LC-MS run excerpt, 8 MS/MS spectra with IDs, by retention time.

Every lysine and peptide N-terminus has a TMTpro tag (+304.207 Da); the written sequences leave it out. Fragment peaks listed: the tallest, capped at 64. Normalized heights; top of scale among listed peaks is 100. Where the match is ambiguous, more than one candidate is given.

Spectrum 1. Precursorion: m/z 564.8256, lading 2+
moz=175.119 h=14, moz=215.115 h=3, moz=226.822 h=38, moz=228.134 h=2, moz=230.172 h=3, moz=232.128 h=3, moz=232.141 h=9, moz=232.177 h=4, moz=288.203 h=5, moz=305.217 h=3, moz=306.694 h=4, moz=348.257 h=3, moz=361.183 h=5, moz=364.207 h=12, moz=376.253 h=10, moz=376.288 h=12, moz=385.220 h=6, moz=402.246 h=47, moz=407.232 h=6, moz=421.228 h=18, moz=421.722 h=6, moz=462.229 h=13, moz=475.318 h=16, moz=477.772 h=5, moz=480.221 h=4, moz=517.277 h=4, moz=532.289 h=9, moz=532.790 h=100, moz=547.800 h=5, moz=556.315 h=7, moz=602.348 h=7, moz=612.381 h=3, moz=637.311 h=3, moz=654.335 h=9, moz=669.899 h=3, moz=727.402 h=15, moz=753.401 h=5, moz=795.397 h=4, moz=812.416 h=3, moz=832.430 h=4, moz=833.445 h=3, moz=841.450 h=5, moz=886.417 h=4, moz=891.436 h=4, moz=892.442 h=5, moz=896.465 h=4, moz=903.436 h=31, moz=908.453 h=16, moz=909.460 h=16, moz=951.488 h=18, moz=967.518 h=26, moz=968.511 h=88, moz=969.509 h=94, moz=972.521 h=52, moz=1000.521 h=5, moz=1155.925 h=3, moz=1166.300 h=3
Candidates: {"AVHDNLR": 0.99}
Calculated monoisotopic mass: 1127.6372 Da; Precursor error: -0.5 ppm; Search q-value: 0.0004
Explained peaks: 175.119 = y1, 288.203 = y2, 402.246 = y3, 517.277 = y4, 654.335 = y5, 753.401 = y6, 376.253 = b1, 475.318 = b2, 612.381 = b3, 727.402 = b4, 364.207 = b4 2+, 841.450 = b5, 421.228 = b5 2+, 477.772 = b6 2+, 385.220 = y3-NH3, 637.311 = y5-NH3, 348.257 = a1, 556.315 = precursor-NH3 2+, 480.221 = internal HDNL, 305.217 = tag ion

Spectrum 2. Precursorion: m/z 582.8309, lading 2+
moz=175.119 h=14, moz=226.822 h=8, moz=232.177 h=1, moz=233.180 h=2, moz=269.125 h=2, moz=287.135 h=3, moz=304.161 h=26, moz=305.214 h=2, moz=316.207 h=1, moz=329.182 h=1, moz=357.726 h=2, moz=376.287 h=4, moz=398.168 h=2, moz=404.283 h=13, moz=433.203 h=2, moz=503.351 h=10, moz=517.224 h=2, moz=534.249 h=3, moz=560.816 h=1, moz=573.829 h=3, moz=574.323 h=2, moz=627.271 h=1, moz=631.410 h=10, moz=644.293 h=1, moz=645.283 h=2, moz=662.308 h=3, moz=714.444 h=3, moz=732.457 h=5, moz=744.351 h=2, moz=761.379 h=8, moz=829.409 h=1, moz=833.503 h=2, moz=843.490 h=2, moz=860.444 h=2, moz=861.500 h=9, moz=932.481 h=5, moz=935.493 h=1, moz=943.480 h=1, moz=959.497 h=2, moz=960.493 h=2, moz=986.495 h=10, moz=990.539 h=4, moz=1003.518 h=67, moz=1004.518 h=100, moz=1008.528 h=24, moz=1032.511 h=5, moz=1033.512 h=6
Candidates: {"VVQTEER": 0.99}
Calculated monoisotopic mass: 1163.6471 Da; Precursor error: +0.1 ppm; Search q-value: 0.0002
Explained peaks: 175.119 = y1, 304.161 = y2, 433.203 = y3, 534.249 = y4, 662.308 = y5, 761.379 = y6, 404.283 = b1, 503.351 = b2, 631.410 = b3, 732.457 = b4, 861.500 = b5, 990.539 = b6, 287.135 = y2-NH3, 517.224 = y4-NH3, 644.293 = y5-H2O, 645.283 = y5-NH3, 744.351 = y6-NH3, 714.444 = b4-H2O, 843.490 = b5-H2O, 376.287 = a1, 833.503 = a5, 573.829 = precursor-H2O 2+, 574.323 = precursor-NH3 2+, 329.182 = internal VQT, 305.214 = tag ion

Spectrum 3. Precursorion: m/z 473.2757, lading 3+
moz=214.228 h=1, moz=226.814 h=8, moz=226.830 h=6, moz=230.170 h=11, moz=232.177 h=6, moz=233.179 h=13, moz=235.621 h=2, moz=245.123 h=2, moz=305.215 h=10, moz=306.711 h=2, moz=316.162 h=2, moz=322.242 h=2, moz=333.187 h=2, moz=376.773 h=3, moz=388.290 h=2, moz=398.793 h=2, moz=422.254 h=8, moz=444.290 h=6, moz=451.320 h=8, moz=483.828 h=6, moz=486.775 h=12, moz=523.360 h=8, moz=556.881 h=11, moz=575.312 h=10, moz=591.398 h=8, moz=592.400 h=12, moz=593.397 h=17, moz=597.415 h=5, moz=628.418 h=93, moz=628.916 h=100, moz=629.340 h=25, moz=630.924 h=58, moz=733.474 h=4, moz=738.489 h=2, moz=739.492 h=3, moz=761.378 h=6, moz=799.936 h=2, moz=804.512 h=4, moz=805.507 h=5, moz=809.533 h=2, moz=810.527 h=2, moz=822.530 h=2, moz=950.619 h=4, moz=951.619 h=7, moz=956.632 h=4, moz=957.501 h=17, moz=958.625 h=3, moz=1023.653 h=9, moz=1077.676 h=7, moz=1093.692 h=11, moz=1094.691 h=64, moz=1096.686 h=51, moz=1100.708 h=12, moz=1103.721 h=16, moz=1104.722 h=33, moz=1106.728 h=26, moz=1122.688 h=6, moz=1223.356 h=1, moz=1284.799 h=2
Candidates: {"RPVADEIASR": 0.90}
Calculated monoisotopic mass: 1416.8010 Da; Precursor error: +3.0 ppm; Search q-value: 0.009
Explained peaks: 333.187 = y3, 575.312 = y5, 761.378 = y7, 957.501 = y9, 422.254 = b5 2+, 486.775 = b6 2+, 245.123 = y2-NH3, 316.162 = y3-NH3, 305.215 = tag ion

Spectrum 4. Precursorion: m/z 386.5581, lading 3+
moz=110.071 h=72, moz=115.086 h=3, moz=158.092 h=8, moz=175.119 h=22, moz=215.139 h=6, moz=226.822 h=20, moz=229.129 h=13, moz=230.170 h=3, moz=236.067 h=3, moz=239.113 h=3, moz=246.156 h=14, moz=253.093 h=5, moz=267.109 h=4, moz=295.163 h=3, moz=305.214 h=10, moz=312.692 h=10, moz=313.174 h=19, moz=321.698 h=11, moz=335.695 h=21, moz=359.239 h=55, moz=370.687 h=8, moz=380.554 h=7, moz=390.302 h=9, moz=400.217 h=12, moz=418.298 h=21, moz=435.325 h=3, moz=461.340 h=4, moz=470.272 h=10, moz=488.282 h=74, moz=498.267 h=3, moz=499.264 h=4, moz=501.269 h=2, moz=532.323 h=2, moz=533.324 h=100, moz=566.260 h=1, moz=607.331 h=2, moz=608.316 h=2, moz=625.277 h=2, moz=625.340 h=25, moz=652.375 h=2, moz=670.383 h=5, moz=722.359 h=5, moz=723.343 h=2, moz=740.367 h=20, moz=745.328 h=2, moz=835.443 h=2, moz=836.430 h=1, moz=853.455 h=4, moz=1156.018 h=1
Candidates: {"LDHEIAR": 0.99}
Calculated monoisotopic mass: 1156.6525 Da; Precursor error: -0.0 ppm; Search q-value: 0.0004
Explained peaks: 175.119 = y1, 246.156 = y2, 359.239 = y3, 488.282 = y4, 625.340 = y5, 313.174 = y5 2+, 740.367 = y6, 370.687 = y6 2+, 418.298 = b1, 533.324 = b2, 670.383 = b3, 335.695 = b3 2+, 400.217 = b4 2+, 158.092 = y1-NH3, 229.129 = y2-NH3, 470.272 = y4-H2O, 607.331 = y5-H2O, 608.316 = y5-NH3, 722.359 = y6-H2O, 723.343 = y6-NH3, 652.375 = b3-H2O, 390.302 = a1, 380.554 = precursor-H2O 3+, 239.113 = internal HE-CO, 253.093 = internal DH, 267.109 = internal HE, 110.071 = imm(H), 305.214 = tag ion

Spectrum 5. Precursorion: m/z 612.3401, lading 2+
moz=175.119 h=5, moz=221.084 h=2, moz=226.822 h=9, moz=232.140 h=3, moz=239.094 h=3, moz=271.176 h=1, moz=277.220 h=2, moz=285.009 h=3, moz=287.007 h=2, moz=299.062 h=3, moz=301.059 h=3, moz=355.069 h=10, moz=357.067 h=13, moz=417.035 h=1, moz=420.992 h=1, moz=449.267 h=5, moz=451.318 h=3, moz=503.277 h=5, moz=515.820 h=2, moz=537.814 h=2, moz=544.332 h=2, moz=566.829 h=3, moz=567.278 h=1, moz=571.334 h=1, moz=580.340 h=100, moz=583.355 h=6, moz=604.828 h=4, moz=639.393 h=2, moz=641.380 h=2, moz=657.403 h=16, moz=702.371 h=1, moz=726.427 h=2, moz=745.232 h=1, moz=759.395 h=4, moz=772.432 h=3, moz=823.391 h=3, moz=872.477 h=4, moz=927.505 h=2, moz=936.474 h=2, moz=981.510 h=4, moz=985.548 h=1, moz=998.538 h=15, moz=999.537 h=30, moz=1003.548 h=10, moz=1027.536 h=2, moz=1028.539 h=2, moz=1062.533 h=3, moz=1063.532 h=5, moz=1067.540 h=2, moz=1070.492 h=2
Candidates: {"M(ox)DQAGIIR": 0.90}
Calculated monoisotopic mass: 1222.6664 Da; Precursor error: -0.7 ppm; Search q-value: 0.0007
Explained peaks: 175.119 = y1, 657.403 = y6, 772.432 = y7, 567.278 = b2, 823.391 = b5, 936.474 = b6, 271.176 = y2-NH3, 503.277 = b2-CH4SO, 702.371 = b4-CH4SO, 759.395 = b5-CH4SO, 872.477 = b6-CH4SO, 580.340 = precursor-CH4SO 2+

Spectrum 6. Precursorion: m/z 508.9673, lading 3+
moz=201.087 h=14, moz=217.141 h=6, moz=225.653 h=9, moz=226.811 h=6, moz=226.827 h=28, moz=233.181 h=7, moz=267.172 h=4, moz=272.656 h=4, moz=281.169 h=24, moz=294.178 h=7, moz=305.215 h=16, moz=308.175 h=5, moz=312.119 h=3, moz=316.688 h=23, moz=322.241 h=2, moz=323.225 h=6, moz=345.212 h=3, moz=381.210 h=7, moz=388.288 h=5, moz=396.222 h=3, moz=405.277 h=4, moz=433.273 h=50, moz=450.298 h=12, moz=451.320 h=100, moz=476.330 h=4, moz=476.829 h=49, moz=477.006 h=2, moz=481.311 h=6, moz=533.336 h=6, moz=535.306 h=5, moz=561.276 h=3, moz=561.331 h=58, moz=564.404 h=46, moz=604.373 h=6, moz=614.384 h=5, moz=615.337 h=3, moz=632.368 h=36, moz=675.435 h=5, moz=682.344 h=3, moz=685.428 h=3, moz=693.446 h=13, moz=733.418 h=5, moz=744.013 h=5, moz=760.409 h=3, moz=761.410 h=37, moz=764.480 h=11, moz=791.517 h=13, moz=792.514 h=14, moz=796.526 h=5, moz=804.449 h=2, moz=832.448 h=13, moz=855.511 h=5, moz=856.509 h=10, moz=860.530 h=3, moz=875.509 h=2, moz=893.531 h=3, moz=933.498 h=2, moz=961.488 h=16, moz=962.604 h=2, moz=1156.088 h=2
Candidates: {"QQAEAELK": 0.99}
Calculated monoisotopic mass: 1523.8805 Da; Precursor error: -0.3 ppm; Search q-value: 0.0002
Explained peaks: 451.320 = y1, 564.404 = y2, 693.446 = y3, 764.480 = y4, 893.531 = y5, 433.273 = b1, 561.331 = b2, 632.368 = b3, 761.410 = b4, 832.448 = b5, 961.488 = b6, 675.435 = y3-H2O, 875.509 = y5-H2O, 615.337 = b3-NH3, 405.277 = a1, 533.336 = a2, 604.373 = a3, 733.418 = a4, 804.449 = a5, 933.498 = a6, 201.087 = internal AE, 305.215 = tag ion

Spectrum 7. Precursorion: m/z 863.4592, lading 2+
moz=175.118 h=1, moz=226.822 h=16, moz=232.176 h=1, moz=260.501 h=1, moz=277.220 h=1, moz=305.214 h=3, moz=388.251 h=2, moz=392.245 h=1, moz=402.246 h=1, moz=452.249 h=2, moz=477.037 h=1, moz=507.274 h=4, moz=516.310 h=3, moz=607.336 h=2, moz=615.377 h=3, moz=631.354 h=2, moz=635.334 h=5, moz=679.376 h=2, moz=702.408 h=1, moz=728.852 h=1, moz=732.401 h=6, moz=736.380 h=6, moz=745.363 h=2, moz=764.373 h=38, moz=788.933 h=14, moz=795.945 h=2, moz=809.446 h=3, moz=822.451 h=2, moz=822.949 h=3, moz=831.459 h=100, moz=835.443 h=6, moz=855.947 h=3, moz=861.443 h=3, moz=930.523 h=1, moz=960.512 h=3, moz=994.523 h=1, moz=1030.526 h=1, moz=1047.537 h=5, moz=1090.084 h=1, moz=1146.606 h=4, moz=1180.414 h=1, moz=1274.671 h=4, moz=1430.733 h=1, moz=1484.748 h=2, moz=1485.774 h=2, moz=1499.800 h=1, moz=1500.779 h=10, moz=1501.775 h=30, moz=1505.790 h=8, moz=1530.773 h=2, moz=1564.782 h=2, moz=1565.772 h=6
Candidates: {"M(ox)QVSVETTQGLGR": 0.90}
Calculated monoisotopic mass: 1724.9052 Da; Precursor error: -0.8 ppm; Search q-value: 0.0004
Explained peaks: 175.118 = y1, 402.246 = y4, 631.354 = y6, 732.401 = y7, 861.443 = y8, 960.512 = y9, 1047.537 = y10, 1146.606 = y11, 1274.671 = y12, 452.249 = b1, 679.376 = b3, 994.523 = b6, 1030.526 = y10-NH3, 516.310 = b2-CH4SO, 615.377 = b3-CH4SO, 702.408 = b4-CH4SO, 930.523 = b6-CH4SO, 831.459 = precursor-CH4SO 2+, 305.214 = tag ion

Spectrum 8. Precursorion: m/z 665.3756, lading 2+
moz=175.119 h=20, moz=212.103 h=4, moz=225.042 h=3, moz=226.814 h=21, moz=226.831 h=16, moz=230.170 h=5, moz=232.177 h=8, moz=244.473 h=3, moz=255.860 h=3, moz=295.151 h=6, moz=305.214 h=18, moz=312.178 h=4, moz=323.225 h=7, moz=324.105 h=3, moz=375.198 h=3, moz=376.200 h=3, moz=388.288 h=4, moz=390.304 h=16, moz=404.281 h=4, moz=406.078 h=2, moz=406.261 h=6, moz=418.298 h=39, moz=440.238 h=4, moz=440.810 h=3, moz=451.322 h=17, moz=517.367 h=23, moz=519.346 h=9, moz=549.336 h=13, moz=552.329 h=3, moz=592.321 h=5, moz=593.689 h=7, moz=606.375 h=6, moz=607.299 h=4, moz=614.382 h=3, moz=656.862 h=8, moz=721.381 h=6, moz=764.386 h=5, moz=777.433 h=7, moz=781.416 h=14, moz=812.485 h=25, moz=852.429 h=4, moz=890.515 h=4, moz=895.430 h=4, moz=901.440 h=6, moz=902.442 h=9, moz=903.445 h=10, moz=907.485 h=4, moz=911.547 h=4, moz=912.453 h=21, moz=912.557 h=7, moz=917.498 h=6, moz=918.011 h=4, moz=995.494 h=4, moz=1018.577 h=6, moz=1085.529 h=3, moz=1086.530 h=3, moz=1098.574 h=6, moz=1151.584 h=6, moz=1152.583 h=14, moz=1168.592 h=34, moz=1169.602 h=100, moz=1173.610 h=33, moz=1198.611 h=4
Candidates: {"IMPMLQHR": 0.99}
Calculated monoisotopic mass: 1328.7382 Da; Precursor error: -1.1 ppm; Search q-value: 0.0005
Explained peaks: 175.119 = y1, 312.178 = y2, 440.238 = y3, 781.416 = y6, 912.453 = y7, 418.298 = b1, 549.336 = b2, 777.433 = b4, 890.515 = b5, 1018.577 = b6, 295.151 = y2-NH3, 764.386 = y6-NH3, 895.430 = y7-NH3, 390.304 = a1, 656.862 = precursor-NH3 2+, 607.299 = internal PMLQH, 305.214 = tag ion

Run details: The enzyme used for digestion was trypsin. Data were collected on Orbitrap Fusion Lumos.